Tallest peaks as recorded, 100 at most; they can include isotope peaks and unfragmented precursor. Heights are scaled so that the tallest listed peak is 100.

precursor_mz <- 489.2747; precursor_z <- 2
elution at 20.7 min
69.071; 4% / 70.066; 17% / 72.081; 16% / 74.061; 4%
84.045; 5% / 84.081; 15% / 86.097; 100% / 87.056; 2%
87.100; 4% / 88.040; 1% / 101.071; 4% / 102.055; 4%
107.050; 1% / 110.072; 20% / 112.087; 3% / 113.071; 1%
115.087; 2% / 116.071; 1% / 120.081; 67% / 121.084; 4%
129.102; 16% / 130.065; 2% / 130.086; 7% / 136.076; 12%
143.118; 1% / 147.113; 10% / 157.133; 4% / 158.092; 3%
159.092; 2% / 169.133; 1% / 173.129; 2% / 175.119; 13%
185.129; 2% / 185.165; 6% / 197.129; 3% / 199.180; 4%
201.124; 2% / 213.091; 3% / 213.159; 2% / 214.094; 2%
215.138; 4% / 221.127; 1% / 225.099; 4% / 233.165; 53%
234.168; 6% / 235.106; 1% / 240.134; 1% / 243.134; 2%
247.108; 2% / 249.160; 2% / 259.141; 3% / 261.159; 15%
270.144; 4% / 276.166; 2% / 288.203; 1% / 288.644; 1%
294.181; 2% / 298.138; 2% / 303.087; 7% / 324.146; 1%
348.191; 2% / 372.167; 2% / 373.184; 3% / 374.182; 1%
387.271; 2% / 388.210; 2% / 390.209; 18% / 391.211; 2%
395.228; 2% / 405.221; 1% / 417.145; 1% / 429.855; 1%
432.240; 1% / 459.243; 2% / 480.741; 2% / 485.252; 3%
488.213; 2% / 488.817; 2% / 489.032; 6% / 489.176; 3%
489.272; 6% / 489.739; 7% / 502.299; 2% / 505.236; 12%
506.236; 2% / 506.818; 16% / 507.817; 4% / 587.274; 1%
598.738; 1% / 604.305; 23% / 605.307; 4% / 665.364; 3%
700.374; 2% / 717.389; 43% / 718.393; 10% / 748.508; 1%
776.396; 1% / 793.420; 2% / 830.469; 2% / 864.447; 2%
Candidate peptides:
  FIIVDNTR (prob. 99%)
Elemental formula: C44H72N12O13 | Theoretical neutral mass: 976.5342 Da | Source protein: Cell division control protein 73 (CDC73, Q06697) | Residues: 293-300 | Taxon: Saccharomyces cerevisiae | Order taken from the database: none
Identified fragments: 72.081 = imm V; 74.061 = imm T; 86.097 = imm L/I; 87.056 = imm N; 87.100 = imm L/I isotope; 88.040 = imm D; 112.087 = imm R-NH3; 120.081 = imm F; 121.084 = imm F isotope; 158.092 = y1-NH3; 175.119 = y1; 185.165 = internal IV-CO; 213.159 = internal IV; 233.165 = a2; 234.168 = a2 isotope; 259.141 = y2-NH3; 261.159 = b2; 276.166 = y2; 373.184 = y3-NH3; 390.209 = y3; 391.211 = y3 isotope; 489.272 = prec 2+; 505.236 = y4; 506.236 = y4 isotope; 587.274 = y5-NH3; 604.305 = y5; 605.307 = y5 isotope; 717.389 = y6; 718.393 = y6 isotope; 830.469 = y7

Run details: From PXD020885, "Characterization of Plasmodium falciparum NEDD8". The sample under study is from Saccharomyces cerevisiae. Experimental condition: strain: BY4741; material: anti-HA immunoprecipitate of cell lysate; genotype: rub1 deletion expressing HA-tagged yeast Rub1; treatment: anti-HA immunoprecipitation; medium: YPD; extract: in-gel tryptic digest. enzyme=trypsin. Acquisition: HCD on Q Exactive HF.